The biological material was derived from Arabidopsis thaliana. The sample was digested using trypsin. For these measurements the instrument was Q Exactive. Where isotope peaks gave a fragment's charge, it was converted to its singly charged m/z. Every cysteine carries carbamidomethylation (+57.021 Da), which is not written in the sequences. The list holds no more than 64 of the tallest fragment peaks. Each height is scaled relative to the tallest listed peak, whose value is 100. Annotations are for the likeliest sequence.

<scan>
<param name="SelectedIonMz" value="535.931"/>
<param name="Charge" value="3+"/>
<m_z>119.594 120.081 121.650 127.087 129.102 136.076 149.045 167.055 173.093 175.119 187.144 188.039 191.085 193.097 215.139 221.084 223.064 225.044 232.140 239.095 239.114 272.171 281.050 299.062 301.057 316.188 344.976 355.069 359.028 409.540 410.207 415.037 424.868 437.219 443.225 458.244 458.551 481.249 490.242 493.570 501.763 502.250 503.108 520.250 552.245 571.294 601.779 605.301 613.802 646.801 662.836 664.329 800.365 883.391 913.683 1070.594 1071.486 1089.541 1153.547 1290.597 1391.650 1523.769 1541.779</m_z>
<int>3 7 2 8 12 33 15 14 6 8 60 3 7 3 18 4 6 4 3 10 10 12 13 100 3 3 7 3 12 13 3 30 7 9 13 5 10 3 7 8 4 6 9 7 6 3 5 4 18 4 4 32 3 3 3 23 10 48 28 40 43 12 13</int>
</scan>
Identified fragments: 175.119 is y1; 272.171 is y2; 490.242 is y8^2; 1153.547 is y10; 1290.597 is y11; 1391.650 is y12; 502.250 is y13^3; 215.139 is b2; 316.188 is b3; 458.244 is y8-CH4SO^2; 1089.541 is y10-CH4SO; 552.245 is b10-H2O^2; 187.144 is a2; 136.076 is immonium Y
Possible identities:
- TLTHSSPM[Oxidation]SYGRPR | 65%
Measured neutral mass: 1604.771 Da